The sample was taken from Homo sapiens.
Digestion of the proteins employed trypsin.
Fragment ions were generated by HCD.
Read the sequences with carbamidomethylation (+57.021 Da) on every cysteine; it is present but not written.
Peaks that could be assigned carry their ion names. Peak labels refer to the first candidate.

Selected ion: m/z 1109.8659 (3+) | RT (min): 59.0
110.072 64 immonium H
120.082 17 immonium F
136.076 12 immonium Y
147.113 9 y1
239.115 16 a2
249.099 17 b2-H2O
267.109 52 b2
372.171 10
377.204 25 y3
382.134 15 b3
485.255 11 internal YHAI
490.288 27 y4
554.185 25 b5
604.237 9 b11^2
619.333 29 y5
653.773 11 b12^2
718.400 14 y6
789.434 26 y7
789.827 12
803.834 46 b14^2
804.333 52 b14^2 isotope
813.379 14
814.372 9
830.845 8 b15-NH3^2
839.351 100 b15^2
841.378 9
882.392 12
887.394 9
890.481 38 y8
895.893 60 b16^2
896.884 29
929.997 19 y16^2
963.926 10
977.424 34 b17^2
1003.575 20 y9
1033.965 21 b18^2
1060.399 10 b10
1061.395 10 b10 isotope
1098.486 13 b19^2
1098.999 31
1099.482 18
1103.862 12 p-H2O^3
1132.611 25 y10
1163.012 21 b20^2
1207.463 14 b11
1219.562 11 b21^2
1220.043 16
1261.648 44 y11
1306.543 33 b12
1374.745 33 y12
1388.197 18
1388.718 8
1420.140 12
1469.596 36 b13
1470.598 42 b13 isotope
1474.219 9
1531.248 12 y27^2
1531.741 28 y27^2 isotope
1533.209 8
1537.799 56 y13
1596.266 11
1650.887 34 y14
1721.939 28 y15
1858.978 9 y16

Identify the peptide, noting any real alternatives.
- HEDGDSNGTFFVYHAIYLEELTAVELTEK [secure, 99%]

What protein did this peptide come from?
Alpha-globin transcription factor CP2 (TFCP2, Q12800), residues 415 to 443.

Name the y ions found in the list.
y1, y3, y4, y5, y6, y7, y8, y9, y10, y11, y12, y13, y14, y15, y16 and y27.